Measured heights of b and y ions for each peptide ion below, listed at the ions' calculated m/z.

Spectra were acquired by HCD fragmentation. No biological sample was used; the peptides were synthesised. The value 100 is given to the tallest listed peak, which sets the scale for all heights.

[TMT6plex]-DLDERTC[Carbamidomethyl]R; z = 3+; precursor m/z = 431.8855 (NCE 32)
<175.12, 6> (y_1),<296.65, 10> (y_4^2),<335.15, 3> (y_2),<345.20, 7> (b_1)
<361.17, 100> (y_5^2),<429.73, 1> (b_5^2),<436.20, 6> (y_3),<458.28, 5> (b_2)
<475.23, 6> (y_7^2),<560.27, 2> (b_7^2),<573.31, 52> (b_3),<702.35, 1> (b_4)

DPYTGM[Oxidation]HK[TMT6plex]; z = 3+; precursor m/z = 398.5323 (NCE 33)
<213.09, 29> (b_2),<257.17, 79> (y_2^2),<330.69, 14> (y_3^2),<359.20, 48> (y_4^2)
<376.28, 84> (y_1),<409.72, 100> (y_5^2),<491.25, 66> (y_6^2),<513.33, 71> (y_2)
<539.78, 13> (y_7^2)

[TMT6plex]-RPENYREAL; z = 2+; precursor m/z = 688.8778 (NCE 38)
<132.10, 5> (y_1),<203.14, 7> (y_2),<386.27, 64> (b_1),<523.29, 31> (b_6^2)
<587.81, 28> (b_7^2),<612.37, 13> (b_3),<623.33, 16> (b_8^2),<651.35, 7> (y_5)
<726.41, 4> (b_4),<765.39, 16> (y_6),<889.47, 4> (b_5),<991.48, 100> (y_8)

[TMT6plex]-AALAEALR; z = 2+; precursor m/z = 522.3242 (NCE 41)
<175.12, 100> (y_1),<288.20, 4> (y_2),<301.21, 19> (b_1),<359.24, 27> (y_3)
<372.24, 22> (b_2),<485.33, 32> (b_3),<488.28, 2> (y_4),<556.37, 40> (b_4)
<559.32, 9> (y_5),<672.40, 7> (y_6),<685.41, 71> (b_5),<743.44, 17> (y_7)
<756.45, 37> (b_6)

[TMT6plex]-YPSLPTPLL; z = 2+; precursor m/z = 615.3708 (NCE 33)
<132.10, 2> (y_1),<245.19, 14> (y_2),<342.24, 81> (y_3),<393.23, 34> (b_1)
<443.29, 3> (y_4),<490.29, 2> (b_2),<540.34, 6> (y_5),<577.32, 23> (b_3)
<690.40, 100> (b_4),<787.46, 5> (b_5),<888.50, 81> (b_6),<1098.64, 2> (b_8)

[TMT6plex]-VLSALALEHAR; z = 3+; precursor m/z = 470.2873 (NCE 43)
<175.12, 56> (y_1),<192.11, 18> (y_3^2),<246.16, 30> (y_2),<256.63, 2> (y_4^2)
<313.17, 5> (y_5^2),<329.24, 70> (b_1),<348.69, 2> (y_6^2),<383.21, 57> (y_3)
<442.32, 51> (b_2),<512.26, 40> (y_4),<529.35, 100> (b_3),<600.39, 81> (b_4)
<625.34, 26> (y_5),<696.38, 27> (y_6),<713.48, 22> (b_5),<784.51, 8> (b_6)
<809.46, 3> (y_7)

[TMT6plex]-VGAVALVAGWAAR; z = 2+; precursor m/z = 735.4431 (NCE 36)
<175.12, 89> (y_1),<246.16, 9> (y_2),<317.19, 10> (y_3),<329.24, 100> (b_1)
<386.26, 40> (b_2),<457.30, 69> (b_3),<503.27, 6> (y_4),<556.37, 52> (b_4)
<560.29, 13> (y_5),<627.40, 55> (b_5),<631.33, 21> (y_6),<730.40, 22> (y_7)
<740.49, 60> (b_6),<839.56, 30> (b_7),<843.48, 15> (y_8),<910.59, 18> (b_8)
<914.52, 37> (y_9),<967.61, 30> (b_9),<1013.59, 21> (y_10),<1084.63, 11> (y_11)
<1141.65, 66> (y_12),<1153.69, 3> (b_10),<1224.73, 4> (b_11),<1295.77, 5> (b_12)

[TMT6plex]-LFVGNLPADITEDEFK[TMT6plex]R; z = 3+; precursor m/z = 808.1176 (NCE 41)
<175.12, 39> (y_1),<266.69, 2> (y_2^2),<340.23, 13> (y_3^2),<343.25, 100> (b_1)
<404.75, 42> (y_4^2),<462.26, 12> (y_5^2),<490.32, 91> (b_2),<526.78, 3> (y_6^2)
<532.38, 4> (y_2),<577.31, 6> (y_7^2),<589.39, 38> (b_3),<633.85, 28> (y_8^2)
<646.41, 46> (b_4),<679.45, 11> (y_3),<691.36, 3> (y_9^2),<726.88, 2> (y_10^2)
<760.46, 93> (b_5),<775.41, 19> (y_11^2),<808.49, 30> (y_4),<831.95, 2> (y_12^2)
<873.54, 25> (b_6),<917.48, 2> (y_14^2),<923.51, 8> (y_5),<1052.56, 6> (y_6)
<1153.61, 11> (y_7),<1156.66, 6> (b_9),<1266.69, 10> (y_8),<1381.72, 4> (y_9)
<1452.75, 4> (y_10),<1549.81, 17> (y_11),<1662.89, 1> (y_12),<1833.95, 1> (y_14)

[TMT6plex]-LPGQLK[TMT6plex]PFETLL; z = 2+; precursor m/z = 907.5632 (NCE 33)
<245.19, 1> (y_2),<343.25, 100> (b_1),<440.31, 2> (b_2),<497.33, 2> (b_3)
<548.37, 23> (b_6^2),<625.39, 5> (b_4),<670.43, 6> (b_8^2),<719.40, 7> (y_6)
<734.95, 22> (b_9^2),<736.44, 11> (y_11^2),<738.47, 5> (b_5),<785.47, 23> (b_10^2)
<842.02, 20> (b_11^2),<1076.66, 5> (y_7),<1095.73, 5> (b_6),<1189.74, 1> (y_8)
<1374.82, 1> (y_10),<1471.87, 18> (y_11)

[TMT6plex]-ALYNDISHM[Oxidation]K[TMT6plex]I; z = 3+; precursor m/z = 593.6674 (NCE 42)
<301.21, 38> (b_1),<387.23, 7> (y_4^2),<414.29, 74> (b_2),<430.75, 2> (y_5^2)
<489.36, 49> (y_2),<577.35, 39> (b_3),<636.40, 7> (y_3),<691.40, 20> (b_4)
<773.45, 2> (y_4),<806.42, 100> (b_5),<860.49, 1> (y_5),<919.51, 11> (b_6)
<1006.54, 14> (b_7)

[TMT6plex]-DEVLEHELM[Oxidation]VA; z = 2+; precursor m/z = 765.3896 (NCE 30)
<336.16, 6> (y_3),<345.20, 2> (b_1),<449.24, 3> (y_4),<474.24, 3> (b_2)
<476.75, 24> (b_6^2),<541.27, 78> (b_7^2),<573.31, 5> (b_3),<597.81, 54> (b_8^2)
<671.33, 100> (b_9^2),<686.39, 6> (b_4),<715.34, 2> (y_6),<720.87, 25> (b_10^2)
<815.43, 18> (b_5),<952.49, 7> (b_6),<1081.54, 7> (b_7),<1194.62, 3> (b_8)

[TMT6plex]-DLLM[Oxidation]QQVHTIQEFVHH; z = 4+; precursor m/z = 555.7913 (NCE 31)
<156.08, 51> (y_1),<293.14, 19> (y_2),<345.20, 17> (b_1),<392.20, 11> (y_3)
<458.28, 81> (b_2),<539.27, 17> (y_4),<550.60, 11> (y_13^3),<571.37, 100> (b_3)
<574.29, 9> (y_9^2),<605.83, 9> (b_8^2),<656.35, 23> (b_9^2),<668.32, 19> (y_5)
<712.89, 11> (b_10^2),<718.40, 13> (b_4),<751.88, 20> (y_12^2),<776.92, 16> (b_11^2)
<796.37, 14> (y_6),<825.40, 18> (y_13^2),<841.44, 15> (b_12^2)

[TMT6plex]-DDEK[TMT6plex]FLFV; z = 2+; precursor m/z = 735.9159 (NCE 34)
<265.15, 9> (y_2),<345.20, 22> (b_1),<460.22, 41> (b_2),<473.77, 27> (b_4^2)
<525.31, 2> (y_4),<547.30, 82> (b_5^2),<589.27, 12> (b_3),<603.84, 100> (b_6^2)
<677.38, 47> (b_7^2),<882.57, 5> (y_5),<946.52, 2> (b_4),<1011.61, 7> (y_6)
<1093.59, 2> (b_5),<1126.63, 4> (y_7),<1206.68, 1> (b_6)

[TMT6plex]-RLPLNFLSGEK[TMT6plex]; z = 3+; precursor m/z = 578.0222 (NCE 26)
<250.18, 2> (b_2^2),<253.16, 2> (y_2^2),<281.67, 2> (y_3^2),<325.19, 6> (y_4^2)
<355.25, 2> (b_4^2),<376.28, 18> (y_1),<381.73, 2> (y_5^2),<386.27, 2> (b_1)
<412.27, 20> (b_5^2),<455.27, 2> (y_6^2),<485.81, 34> (b_6^2),<505.32, 10> (y_2)
<542.35, 81> (b_7^2),<562.34, 42> (y_3),<585.86, 35> (b_8^2),<614.37, 7> (b_9^2)
<649.37, 100> (y_4),<678.90, 17> (b_10^2),<709.49, 2> (b_4),<762.46, 21> (y_5)
<823.54, 6> (b_5),<909.52, 5> (y_6),<970.60, 8> (b_6),<1083.69, 3> (b_7)